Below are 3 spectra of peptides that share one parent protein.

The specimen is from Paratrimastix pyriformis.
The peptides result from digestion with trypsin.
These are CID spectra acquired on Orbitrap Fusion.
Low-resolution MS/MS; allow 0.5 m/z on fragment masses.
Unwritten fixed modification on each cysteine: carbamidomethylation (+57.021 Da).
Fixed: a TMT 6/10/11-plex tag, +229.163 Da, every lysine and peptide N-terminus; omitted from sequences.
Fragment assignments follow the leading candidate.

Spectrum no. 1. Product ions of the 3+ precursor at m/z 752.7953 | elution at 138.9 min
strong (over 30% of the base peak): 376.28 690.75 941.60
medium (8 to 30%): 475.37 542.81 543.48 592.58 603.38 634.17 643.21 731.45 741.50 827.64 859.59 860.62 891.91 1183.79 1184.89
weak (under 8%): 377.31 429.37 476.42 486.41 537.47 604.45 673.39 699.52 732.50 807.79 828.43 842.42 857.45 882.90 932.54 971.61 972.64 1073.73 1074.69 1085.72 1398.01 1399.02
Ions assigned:
mz,ion
376.28,y1 +K
475.37,y2 +V
603.38,y3 +Q
731.45,y4 +Q
859.59,y5 +Q
972.64,y6 +L
1073.73,y7 +T
537.47,y7++
673.39,b4
857.45,b6 +LA
971.61,b7 +N
542.81,b8++ +L
1183.79,b9 +V
592.58,b9++
1398.01,b11 +TL
699.52,b11++
827.64,b13++ +QQ
891.91,b14++ +Q
690.75,b11-H2O++
643.21,b10++ or y9++
377.31,y1 iso1
476.42,y2 iso1
604.45,y3 iso1
732.50,y4 iso1
860.62,y5 iso1
1074.69,y7 iso1
Putative peptide: LTTQLANLVTLQQQVK, probability 99%

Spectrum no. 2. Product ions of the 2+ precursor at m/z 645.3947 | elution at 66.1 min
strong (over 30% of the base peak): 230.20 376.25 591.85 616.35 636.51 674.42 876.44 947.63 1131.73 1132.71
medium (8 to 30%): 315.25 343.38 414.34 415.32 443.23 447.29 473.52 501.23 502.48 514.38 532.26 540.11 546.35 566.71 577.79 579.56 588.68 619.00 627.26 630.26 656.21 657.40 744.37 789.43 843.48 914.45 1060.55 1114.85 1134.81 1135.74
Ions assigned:
mz,ion
376.25,y1 +K
447.29,y2 +A
546.35,y3 +V
674.42,y4 +Q
789.43,y5 +D
876.44,y6 +S
947.63,y7 +A
343.38,b1 +L
414.34,b2 +A
501.23,b3 +S
616.35,b4 +D
744.37,b5 +Q
843.48,b6 +V
914.45,b7 +A
657.40,y4-NH3
315.25,a1
636.51,prec-H2O++
Putative peptide: LASDQVAK, probability 99%

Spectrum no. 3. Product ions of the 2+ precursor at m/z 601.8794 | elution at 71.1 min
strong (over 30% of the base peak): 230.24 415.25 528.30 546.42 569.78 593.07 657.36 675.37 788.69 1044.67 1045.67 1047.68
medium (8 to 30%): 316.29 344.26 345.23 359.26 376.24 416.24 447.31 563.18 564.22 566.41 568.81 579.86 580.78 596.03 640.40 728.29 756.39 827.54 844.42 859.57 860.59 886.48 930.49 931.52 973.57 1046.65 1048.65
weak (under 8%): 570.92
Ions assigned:
mz,ion
376.24,y1 +K
447.31,y2 +A
546.42,y3 +V
675.37,y4 +E
788.69,y5 +L
859.57,y6 +A
344.26,b1 +N
415.25,b2 +A
528.30,b3 +L
657.36,b4 +E
756.39,b5 +V
827.54,b6 +A
359.26,y1-NH3
640.40,b4-NH3
316.29,a1
593.07,prec-H2O++
416.24,b2 iso1
860.59,y6 iso1
Putative peptide: NALEVAK, probability 99%

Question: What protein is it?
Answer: Epidermal growth factor receptor substrate 15 (PAPYR_9630, A0ABQ8U7U6).

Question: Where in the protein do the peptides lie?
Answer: LTTQLANLVTLQQQVK (748-763), LASDQVAK (764-771), NALEVAK (792-798).

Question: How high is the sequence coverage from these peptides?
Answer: 3% coverage, from 31 of 1237 residues.